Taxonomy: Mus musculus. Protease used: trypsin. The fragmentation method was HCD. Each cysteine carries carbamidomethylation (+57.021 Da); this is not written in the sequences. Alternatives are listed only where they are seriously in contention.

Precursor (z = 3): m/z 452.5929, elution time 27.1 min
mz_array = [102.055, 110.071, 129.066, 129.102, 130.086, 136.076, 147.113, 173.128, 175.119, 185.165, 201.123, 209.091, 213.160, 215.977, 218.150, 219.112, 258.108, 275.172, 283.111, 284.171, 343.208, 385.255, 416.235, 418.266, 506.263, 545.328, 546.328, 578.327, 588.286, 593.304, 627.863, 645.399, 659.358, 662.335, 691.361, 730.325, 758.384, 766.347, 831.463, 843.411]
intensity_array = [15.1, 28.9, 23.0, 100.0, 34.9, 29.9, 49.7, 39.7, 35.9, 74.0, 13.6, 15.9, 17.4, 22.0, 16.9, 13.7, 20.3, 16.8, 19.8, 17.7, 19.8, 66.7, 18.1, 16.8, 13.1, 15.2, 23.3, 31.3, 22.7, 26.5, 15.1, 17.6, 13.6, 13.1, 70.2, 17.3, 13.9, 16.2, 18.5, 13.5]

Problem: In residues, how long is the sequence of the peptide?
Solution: Length: 11 residues.

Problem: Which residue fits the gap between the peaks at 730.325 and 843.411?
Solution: That is a gap of 113.086, so it matches leucine or isoleucine (L/I) (residue mass 113.084).

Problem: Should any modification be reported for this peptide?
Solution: The answer is no.

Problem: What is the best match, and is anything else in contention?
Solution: TVDREELKPIR
Assignment confidence: 99%

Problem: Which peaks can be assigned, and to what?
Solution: 102.055 (immonium E), 173.128 (a2), 175.119 (y1), 201.123 (b2), 385.255 (y3), 578.327 (y9^2), 627.863 (y10^2), 730.325 (b6), 843.411 (b7)

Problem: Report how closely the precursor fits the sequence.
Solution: Theoretical m/z = 452.5929, thus error = 0.0 ppm.